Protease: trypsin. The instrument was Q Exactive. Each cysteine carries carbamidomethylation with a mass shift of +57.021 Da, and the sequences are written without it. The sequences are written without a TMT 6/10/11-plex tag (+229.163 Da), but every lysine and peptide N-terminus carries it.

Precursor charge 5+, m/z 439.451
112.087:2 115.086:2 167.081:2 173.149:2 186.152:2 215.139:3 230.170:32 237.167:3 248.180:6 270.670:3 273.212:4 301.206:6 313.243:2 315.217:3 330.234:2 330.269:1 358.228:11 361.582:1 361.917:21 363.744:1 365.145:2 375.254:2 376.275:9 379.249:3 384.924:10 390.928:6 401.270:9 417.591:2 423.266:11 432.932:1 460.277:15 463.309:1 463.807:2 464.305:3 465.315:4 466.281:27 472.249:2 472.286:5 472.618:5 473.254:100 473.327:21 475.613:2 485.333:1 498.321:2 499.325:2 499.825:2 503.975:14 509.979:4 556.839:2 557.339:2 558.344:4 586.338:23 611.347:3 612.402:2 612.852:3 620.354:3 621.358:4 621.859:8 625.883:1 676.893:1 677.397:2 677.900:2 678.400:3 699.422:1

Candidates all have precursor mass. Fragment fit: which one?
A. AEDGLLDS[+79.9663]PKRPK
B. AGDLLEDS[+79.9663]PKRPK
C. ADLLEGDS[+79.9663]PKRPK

AGDLLEDS[+79.9663]PKRPK, listed as B.

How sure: 99%
Interpreted peaks: 112.087 R-NH3 immonium, 230.170 tag ion, 237.167 y2++, 273.212 a1+, 301.206 b1+, 315.217 y3++, 330.234 a2+, 358.228 b2+, 361.917 y5+++, 376.275 y1+, 473.254 b3+, 473.327 y2+, 485.333 y4-NH3++, 558.344 a4+, 586.338 b4+, 612.402 y3-NH3+, 699.422 b5+